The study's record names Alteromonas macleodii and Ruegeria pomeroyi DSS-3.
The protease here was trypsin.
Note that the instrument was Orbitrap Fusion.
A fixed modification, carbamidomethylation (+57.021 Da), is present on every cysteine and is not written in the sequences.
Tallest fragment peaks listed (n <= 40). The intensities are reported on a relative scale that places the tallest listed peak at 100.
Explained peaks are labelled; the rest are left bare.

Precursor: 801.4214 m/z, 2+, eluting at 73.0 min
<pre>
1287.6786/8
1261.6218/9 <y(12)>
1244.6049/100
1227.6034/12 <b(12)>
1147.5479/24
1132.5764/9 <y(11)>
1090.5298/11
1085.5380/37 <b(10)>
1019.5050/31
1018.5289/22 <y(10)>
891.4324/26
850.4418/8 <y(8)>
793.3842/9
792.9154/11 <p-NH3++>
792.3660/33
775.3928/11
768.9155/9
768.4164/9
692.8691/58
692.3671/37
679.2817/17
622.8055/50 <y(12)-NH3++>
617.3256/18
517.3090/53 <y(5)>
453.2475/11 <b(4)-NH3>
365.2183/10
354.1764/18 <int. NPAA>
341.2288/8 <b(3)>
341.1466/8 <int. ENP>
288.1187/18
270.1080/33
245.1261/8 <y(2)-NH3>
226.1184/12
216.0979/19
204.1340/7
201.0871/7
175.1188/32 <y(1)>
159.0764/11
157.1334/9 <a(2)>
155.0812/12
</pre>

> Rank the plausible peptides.
AIRENPAAFDAALSR (confident, 99%)

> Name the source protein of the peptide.
Serine--tRNA ligase (serS, Q5LR07, Ruegeria pomeroyi), residues 6 to 20.

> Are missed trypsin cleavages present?
Cleavage did not occur after R3; the total is 1.